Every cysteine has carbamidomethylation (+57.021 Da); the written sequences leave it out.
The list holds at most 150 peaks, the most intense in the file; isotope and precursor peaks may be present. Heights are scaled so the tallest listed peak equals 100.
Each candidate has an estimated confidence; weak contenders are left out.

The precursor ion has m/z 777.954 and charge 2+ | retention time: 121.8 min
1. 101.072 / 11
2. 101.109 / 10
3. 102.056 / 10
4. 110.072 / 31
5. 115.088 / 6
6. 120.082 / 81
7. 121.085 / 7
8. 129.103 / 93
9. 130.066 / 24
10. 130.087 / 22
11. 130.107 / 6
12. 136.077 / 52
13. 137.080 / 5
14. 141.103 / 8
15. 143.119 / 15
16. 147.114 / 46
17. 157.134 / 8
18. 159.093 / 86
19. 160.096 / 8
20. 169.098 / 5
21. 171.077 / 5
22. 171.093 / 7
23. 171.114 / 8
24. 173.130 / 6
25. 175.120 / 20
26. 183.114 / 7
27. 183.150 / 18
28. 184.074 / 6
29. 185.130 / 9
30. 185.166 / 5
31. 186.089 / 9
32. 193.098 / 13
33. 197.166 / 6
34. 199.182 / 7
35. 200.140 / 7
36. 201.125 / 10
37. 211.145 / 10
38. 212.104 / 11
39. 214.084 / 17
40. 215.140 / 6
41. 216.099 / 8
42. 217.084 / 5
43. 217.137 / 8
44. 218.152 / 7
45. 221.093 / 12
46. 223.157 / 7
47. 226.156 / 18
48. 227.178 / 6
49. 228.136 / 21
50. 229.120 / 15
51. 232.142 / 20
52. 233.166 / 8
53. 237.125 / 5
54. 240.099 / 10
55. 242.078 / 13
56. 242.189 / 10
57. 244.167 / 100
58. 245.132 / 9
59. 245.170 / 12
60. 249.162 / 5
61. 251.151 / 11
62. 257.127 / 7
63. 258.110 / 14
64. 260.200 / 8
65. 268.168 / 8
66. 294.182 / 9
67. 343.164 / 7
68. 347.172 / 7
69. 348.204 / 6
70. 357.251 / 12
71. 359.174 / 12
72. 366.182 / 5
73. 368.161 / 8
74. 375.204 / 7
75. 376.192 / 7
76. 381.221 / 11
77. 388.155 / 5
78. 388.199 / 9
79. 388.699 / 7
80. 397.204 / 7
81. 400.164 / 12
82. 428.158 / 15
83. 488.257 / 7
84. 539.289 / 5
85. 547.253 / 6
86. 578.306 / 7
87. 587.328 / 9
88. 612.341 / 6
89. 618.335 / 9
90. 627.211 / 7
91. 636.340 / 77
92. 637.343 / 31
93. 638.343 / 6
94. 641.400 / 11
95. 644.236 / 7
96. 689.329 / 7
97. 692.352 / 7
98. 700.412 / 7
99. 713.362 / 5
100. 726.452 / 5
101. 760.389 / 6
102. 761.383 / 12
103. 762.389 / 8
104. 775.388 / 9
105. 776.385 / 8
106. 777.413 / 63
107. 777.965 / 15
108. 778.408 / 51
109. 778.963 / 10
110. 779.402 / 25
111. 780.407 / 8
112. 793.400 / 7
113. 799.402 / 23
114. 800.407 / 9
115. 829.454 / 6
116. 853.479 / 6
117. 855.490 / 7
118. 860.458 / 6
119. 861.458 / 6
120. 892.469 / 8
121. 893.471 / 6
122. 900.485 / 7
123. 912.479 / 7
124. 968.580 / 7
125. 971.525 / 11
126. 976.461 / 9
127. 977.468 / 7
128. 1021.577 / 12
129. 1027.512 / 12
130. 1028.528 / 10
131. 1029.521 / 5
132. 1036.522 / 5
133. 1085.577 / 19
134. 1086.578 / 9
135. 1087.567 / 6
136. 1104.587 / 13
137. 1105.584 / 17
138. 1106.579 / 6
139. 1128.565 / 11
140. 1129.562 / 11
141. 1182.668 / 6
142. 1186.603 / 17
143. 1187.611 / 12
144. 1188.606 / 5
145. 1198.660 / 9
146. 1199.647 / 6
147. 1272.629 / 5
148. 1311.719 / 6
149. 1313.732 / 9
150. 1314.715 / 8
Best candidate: KLMDVIEAANILPK
Confidence: 99%
Other possibilities: none
Calculated monoisotopic mass: 1553.8851 Da
Matched intensity: 23%
Cleavages seen: 12 of 13
Protein: NADH:ubiquinone reductase (non-electrogenic) (NDE1, Q5AEC9)
Species: Candida albicans
Order not shown by the fragments: K1-L2
What each peak is:
244.167: y(2)
129.103: y(1)-H2O
147.114: y(1)
130.087: y(1)-NH3
1085.577: b(10)
226.156: y(2)-H2O
357.251: y(3)
245.170: y(2) isotope
971.525: b(9)
102.056: imm E
101.109: a(1)
242.189: b(2)
1198.660: b(11)
587.328: b(5)
1313.732: y(12)
1086.578: b(10) isotope
488.257: b(4)
900.485: b(8)
855.490: y(8)
968.580: y(9)
700.412: b(6)
1311.719: b(12)
130.107: y(1)-H2O isotope
829.454: b(7)
1182.668: y(11)
726.452: y(7)

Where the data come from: Sample origin: Candida albicans. Conditions of this sample: material: isolated mitochondria; extract: FASP trypsin digest. Protease used: trypsin. The measurements used LTQ Orbitrap Elite as the mass spectrometer and HCD for fragmentation.